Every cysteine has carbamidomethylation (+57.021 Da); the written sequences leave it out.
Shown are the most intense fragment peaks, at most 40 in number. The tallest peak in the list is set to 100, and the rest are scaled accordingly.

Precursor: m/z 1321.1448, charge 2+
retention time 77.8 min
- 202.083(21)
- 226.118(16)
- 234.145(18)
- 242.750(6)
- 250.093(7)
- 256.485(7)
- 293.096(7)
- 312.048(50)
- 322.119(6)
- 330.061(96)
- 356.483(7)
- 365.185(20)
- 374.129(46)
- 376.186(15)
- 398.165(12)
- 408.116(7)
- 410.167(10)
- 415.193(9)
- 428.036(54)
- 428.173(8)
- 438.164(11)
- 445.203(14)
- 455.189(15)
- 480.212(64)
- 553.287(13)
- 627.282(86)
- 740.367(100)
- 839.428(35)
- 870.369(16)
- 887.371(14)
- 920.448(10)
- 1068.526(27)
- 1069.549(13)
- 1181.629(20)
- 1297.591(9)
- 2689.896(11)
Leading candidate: DSNGVNSNVTSGSLQLTQVLFDMSK [0.90]
Calculated monoisotopic mass: 2640.2701 Da | Intensity explained: 57% | Bond coverage: 10 of 24 | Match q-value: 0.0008 | Neutral mass: 2640.275 Da
Peak identities: 234.15 [y2], 365.19 [y3], 480.21 [y4], 627.28 [y5], 740.37 [y6], 839.43 [y7], 1068.53 [y9], 1181.63 [y10], 374.13 [b4], 887.37 [b9], 455.19 [b5-H2O], 870.37 [b9-NH3], 202.08 [int(SN)], 376.19 [int(LFD)], 415.19 [int(VNSN)]

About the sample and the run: Runs appear to be phosphoproteomic analyses (HAMMOC phosphopeptide enrichment) of Klebsiella pneumoniae and a magA-related sample. Digestion of the proteins employed trypsin.